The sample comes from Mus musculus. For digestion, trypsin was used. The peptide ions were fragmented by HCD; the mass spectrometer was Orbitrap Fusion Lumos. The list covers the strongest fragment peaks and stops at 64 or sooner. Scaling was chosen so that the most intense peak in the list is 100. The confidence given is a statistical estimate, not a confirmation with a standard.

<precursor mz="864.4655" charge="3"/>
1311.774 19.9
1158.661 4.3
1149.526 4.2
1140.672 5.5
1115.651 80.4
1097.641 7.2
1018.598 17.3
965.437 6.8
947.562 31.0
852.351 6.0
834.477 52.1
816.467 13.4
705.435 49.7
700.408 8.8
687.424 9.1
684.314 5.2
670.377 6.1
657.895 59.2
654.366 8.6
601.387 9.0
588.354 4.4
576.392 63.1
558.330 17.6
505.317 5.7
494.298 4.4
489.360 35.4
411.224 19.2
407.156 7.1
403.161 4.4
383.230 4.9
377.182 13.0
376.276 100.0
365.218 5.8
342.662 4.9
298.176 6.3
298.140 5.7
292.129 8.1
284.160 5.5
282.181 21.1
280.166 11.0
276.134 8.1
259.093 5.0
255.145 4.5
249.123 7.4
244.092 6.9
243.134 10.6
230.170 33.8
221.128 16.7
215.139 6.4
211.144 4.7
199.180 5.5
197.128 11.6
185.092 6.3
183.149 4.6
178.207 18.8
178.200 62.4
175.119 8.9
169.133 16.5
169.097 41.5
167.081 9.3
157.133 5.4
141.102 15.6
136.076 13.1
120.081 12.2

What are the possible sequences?
TFQYQDSLPSLPVPALEESLK(tmt)
ID confidence: 99%

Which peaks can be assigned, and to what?
y1 +K(tmt) 376.28
y2 +L 489.36
y3 +S 576.39
y4 +E 705.44
y5 +E 834.48
y6 +L 947.56
y7 +A 1018.60
y8 +P 1115.65
y8²⁺ 558.33
y10 +PV 1311.77
b2 +TF 249.12
b3 +Q 377.18
y4-H2O 687.42
y5-H2O 816.47
y8-H2O 1097.64
b7-H2O 852.35
b8-H2O 965.44
b10-H2O 1149.53
a2 221.13
int PA-CO 141.10
int PS-H2O 167.08
int PA 169.10
int PV-CO 169.13
int LP-CO 183.15
int PS 185.09
int PV 197.13
int LP 211.14
int LE-CO 215.14
int LE 243.13
int QD 244.09
int EE 259.09
int FQ 276.13
int SLP-H2O 280.17
int PAL 282.18
int QY 292.13
int SLP 298.18
int PVPA 365.22
int YQD 407.16
int PALE 411.22
int PSLPV 494.30
Imm-F 120.08
Imm-Y 136.08
tag ion 230.17

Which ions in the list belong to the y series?
y1, y2, y3, y4, y5, y6, y7, y8 and y10.